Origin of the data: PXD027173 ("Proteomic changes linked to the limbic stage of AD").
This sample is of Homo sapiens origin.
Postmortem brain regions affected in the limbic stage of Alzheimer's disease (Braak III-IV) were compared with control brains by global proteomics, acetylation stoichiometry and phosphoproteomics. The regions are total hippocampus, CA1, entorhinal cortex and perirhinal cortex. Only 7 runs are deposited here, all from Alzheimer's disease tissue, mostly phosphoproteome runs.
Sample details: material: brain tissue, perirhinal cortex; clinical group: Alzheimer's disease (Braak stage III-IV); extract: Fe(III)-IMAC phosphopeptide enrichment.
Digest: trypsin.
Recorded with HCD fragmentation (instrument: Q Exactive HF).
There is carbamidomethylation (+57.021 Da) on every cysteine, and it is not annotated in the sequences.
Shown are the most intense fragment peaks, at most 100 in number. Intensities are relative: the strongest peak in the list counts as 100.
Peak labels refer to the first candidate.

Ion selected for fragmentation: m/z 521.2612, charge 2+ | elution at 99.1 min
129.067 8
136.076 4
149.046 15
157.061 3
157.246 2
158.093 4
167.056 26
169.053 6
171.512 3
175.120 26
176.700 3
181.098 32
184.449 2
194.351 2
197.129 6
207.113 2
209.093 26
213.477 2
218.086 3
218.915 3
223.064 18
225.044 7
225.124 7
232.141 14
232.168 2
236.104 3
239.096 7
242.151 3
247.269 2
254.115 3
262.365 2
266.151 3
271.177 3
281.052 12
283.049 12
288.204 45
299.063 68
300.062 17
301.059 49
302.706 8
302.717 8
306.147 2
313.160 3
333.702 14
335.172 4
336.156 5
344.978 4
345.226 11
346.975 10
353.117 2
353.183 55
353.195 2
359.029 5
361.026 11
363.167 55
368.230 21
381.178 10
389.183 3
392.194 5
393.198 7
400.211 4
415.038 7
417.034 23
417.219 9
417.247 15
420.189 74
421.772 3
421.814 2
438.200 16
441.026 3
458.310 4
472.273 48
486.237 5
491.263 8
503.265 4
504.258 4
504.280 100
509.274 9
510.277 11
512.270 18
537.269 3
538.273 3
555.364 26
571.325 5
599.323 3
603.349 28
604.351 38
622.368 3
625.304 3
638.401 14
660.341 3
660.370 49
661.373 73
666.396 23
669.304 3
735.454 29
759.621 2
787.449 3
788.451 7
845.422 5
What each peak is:
| m/z | ion |
|---|---|
| 158.09 | y1-NH3 |
| 175.12 | y1 |
| 181.10 | a2 |
| 209.09 | b2 |
| 232.14 | y2 |
| 306.15 | b3 |
| 345.23 | y3 |
| 368.23 | y7-H3PO4++ |
| 389.18 | b4-H3PO4 |
| 417.22 | y7++ |
| 458.31 | y4 |
| 472.27 | parent-H3PO4++ |
| 486.24 | b5-H3PO4 |
| 555.36 | y5 |
| 599.32 | b6-H3PO4 |
| 638.40 | y6-H3PO4 |
| 735.45 | y7-H3PO4 |
Candidate peptides:
1. [Gln->pyro-Glu]-QPPT[Phospho]PLLGR (confidence 99%)
Molecular formula: C44H73N12O15P; Calculated mass: 1040.5056 Da; Error: +2.2 ppm; Bond coverage: 7 of 8; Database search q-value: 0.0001; Protein: Spectrin beta chain, non-erythrocytic 4 (SPTBN4, Q9H254); Organism: Homo sapiens